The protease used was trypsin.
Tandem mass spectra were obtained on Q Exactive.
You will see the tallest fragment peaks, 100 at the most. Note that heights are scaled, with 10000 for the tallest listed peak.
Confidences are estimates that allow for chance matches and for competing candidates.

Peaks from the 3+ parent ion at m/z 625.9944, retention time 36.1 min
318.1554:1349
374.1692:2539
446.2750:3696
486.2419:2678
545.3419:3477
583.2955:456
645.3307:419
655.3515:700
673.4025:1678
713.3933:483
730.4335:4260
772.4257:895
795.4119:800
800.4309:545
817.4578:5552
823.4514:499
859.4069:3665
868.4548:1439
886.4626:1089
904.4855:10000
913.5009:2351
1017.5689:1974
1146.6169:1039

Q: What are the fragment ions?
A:
y4 446.2750
y5 545.3419
y6 673.4025
y7 730.4335
y8 817.4578
y9 904.4855
y10 1017.5689
y11 1146.6169
b5 486.2419
b6 583.2955
b8 859.4069
y7-NH3 713.3933
y8-NH3 800.4309
b8-CH4SO 795.4119
int. PAPFEI 655.3515

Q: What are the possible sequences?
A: VAM(ox)PAPFEISSGQVTIGR
Confidence: 99%

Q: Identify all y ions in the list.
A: y4, y5, y6, y7, y8, y9, y10 and y11.

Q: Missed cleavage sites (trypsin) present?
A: None present.